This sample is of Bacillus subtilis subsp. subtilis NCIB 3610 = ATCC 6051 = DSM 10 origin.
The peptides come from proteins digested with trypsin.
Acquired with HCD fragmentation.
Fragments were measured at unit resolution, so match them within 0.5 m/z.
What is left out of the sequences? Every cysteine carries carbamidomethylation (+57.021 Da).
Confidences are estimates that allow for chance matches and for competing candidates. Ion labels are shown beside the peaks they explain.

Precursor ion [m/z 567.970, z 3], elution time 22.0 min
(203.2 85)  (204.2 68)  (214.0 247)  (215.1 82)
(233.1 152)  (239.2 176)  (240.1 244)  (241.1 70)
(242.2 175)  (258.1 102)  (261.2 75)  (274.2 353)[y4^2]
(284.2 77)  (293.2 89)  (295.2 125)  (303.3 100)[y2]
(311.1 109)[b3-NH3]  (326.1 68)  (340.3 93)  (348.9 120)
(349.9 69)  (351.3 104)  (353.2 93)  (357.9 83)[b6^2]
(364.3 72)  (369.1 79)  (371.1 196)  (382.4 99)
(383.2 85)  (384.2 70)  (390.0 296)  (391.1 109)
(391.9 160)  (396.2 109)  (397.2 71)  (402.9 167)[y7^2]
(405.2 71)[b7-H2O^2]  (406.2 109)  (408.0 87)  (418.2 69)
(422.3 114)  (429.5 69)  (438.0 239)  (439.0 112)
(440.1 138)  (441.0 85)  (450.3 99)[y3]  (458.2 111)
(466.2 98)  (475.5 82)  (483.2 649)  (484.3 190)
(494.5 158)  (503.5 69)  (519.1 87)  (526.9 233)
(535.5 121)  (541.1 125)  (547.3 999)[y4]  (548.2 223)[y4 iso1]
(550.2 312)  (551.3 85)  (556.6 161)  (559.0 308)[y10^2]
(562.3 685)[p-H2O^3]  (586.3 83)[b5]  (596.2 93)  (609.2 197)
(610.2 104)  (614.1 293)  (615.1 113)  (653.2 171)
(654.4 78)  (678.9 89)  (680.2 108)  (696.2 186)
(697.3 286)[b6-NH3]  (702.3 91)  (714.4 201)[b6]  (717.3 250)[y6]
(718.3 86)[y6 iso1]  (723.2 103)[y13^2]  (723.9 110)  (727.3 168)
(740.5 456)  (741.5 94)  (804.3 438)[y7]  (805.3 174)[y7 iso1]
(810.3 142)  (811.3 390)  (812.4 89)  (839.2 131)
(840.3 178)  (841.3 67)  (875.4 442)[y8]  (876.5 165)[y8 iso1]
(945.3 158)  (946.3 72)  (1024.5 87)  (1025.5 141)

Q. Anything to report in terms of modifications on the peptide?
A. Affirmative: oxidation on M13.

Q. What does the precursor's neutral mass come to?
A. 1700.888 Da, from (m/z − 1.00728) × 3.

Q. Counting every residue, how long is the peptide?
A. Length: 15 residues.

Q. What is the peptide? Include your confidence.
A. QKAEEQIASGIPM[Oxidation]KR
Assignment confidence: 99%
Alternatives: none